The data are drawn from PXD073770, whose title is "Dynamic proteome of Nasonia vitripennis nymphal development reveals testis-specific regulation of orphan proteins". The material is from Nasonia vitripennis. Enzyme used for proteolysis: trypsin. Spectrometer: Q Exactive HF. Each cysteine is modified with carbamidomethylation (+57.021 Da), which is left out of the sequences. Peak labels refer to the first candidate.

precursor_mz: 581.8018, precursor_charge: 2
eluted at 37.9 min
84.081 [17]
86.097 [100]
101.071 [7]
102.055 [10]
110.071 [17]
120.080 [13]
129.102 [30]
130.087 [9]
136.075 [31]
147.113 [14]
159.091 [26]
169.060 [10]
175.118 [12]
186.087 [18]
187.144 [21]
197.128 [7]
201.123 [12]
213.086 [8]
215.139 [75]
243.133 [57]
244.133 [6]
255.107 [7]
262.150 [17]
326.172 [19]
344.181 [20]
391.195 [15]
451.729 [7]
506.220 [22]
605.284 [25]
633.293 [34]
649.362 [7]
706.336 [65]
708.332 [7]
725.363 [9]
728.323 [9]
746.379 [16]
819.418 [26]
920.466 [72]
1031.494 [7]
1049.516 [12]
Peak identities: {"175.118": "y1+ +R", "262.150": "y2+ +S", "391.195": "y3+ +E", "506.220": "y4+ +D", "605.284": "y5+ +V", "706.336": "y6+ +T", "819.418": "y7+ +L", "920.466": "y8+ +T", "1049.516": "y9+ +E", "243.133": "b2+ +IE", "344.181": "b3+ +T", "451.729": "y8-H2O++", "1031.494": "y9-H2O+", "326.172": "b3-H2O+", "215.139": "a2+", "201.123": "internal TV", "86.097": "imm. L/I", "102.055": "imm. E"}
Best match: IETLTVDESR
Chance of being right: 99%
Formula: C48H83N13O20
Explained intensity: 64%
Bonds covered: 9 of 9
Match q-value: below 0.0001
From protein: Uncharacterized protein (A0A7M7GBE6)
Residues: 142-151
Taxon: Nasonia vitripennis
Measured neutral mass: 1161.589 Da
Residues the ladder does not order: none